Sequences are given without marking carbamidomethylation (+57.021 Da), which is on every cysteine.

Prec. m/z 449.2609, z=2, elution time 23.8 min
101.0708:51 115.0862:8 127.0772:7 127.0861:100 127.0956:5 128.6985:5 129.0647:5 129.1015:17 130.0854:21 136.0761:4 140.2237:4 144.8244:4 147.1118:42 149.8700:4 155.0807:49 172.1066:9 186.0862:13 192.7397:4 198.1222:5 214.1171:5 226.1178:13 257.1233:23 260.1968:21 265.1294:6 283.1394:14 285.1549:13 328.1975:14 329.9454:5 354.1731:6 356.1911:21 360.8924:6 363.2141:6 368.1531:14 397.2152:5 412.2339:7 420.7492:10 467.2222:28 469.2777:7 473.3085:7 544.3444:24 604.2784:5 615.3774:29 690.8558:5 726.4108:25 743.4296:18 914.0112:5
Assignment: GPQAANVIK
Estimated confidence: secure
Formula: C39H68N12O12
Calculated monoisotopic mass: 896.5080 Da
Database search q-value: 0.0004
Peak labels: y1 (147.1118) | y2 (260.1968) | y4 (473.3085) | y5 (544.3444) | y6 (615.3774) | y7 (743.4296) | y8^2 (420.7492) | b2 (155.0807) | b3 (283.1394) | b4 (354.1731) | y1-H2O (129.1015) | y1-NH3 (130.0854) | y7-NH3 (726.4108) | y8-NH3^2 (412.2339) | b3-H2O (265.1294) | a2 (127.0861) | int(AN) (186.0862) | int(PQ-CO) (198.1222) | int(NV) (214.1171) | int(PQ) (226.1178) | int(AAN) (257.1233) | int(ANV) (285.1549) | int(AANV) (356.1911) | immonium Q (101.0708)

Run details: The digesting enzyme was trypsin. Instrument: Q Exactive, HCD.